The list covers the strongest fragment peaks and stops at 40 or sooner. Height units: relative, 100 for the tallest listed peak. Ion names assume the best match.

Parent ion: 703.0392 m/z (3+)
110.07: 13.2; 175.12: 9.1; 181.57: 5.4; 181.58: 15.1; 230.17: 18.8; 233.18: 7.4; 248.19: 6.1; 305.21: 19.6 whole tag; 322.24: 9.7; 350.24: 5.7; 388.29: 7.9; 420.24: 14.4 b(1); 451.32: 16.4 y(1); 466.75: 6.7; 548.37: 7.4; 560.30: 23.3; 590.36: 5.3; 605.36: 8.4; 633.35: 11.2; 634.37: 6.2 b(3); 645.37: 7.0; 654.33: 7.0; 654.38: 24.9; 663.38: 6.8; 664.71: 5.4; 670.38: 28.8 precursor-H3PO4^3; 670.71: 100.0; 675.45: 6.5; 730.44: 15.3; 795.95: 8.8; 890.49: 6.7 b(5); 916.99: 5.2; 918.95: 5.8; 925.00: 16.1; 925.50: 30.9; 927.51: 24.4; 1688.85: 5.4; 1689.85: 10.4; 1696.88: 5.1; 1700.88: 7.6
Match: [TMTpro]-DTIQQVSQRES[Phospho]K[TMTpro]
Estimated probability: 0.55
Runners-up: [TMTpro]-DTIQQVS[Phospho]QRESK[TMTpro] (0.35)
The site of the modification is ambiguous.
From protein: Oxidation resistance protein 1 (Oxr1, Q4KMM3); Position in protein: 512-523; Protein's organism: Mus musculus; Measured neutral mass: 2106.096 Da

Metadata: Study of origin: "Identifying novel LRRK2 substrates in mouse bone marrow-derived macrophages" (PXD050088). The sample was prepared from Mus musculus. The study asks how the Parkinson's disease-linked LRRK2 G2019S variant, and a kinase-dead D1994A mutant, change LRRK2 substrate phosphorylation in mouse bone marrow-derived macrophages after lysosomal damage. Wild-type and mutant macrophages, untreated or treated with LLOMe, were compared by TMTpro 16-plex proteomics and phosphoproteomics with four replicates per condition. The proteins were cleaved with trypsin. Precursors were fragmented using HCD; instrument: Orbitrap Eclipse.